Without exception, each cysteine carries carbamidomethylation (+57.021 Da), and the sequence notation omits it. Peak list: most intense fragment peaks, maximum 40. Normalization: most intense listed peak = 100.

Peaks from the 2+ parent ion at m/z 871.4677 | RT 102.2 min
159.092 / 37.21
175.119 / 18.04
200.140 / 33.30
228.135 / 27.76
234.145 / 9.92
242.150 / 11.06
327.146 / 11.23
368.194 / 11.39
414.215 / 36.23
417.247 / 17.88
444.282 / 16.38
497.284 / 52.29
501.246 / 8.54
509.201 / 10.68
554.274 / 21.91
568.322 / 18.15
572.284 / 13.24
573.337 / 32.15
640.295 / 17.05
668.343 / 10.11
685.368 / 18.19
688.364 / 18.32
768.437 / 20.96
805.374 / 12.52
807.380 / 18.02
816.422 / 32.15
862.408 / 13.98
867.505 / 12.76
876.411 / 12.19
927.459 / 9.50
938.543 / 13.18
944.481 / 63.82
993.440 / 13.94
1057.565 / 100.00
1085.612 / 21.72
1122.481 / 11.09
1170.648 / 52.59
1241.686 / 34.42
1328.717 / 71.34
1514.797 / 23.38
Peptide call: NLWSAILQQDGVLER, 99%
Mods: none
Calculated monoisotopic mass: 1740.9159 Da
Precursor mass error: +2.8 ppm
Matched intensity: 70%
Bond coverage: 11 of 14
Source protein: Peroxisomal acyl-coenzyme A oxidase 3 (Acox3, A0A9J7EZI5)
Residues: 767-781
Organism: Cricetulus griseus
Precursor neutral mass: 1740.921 Da
Peaks accounted for: 1057.565 is y9, 1328.717 is y12, 944.481 is y8, 1170.648 is y10, 159.092 is imm(W), 414.215 is b3, 1241.686 is y11, 200.140 is a2, 573.337 is y5, 816.422 is y7, 228.135 is b2, 1514.797 is y13, 554.274 is b5-H2O, 688.364 is y6, 685.368 is b6, 175.119 is y1, 417.247 is y3, 572.284 is b5, 242.150 is internal LQ, 668.343 is b6-NH3, 927.459 is y8-NH3, 501.246 is b4

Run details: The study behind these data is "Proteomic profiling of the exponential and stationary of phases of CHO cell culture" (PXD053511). Material from Cricetulus griseus was analysed. The sample: strain: CHO-K1GS (non-antibody producing); material: cell pellet; medium: CD FortiCHO with 4 mM L-glutamine; treatment: cycloheximide before harvest; dose: 100 µg/ml for 5 min; time: 96 h (exponential phase). Proteolysis was carried out with trypsin. Peptides were fragmented with HCD and the spectra were recorded on Orbitrap Eclipse.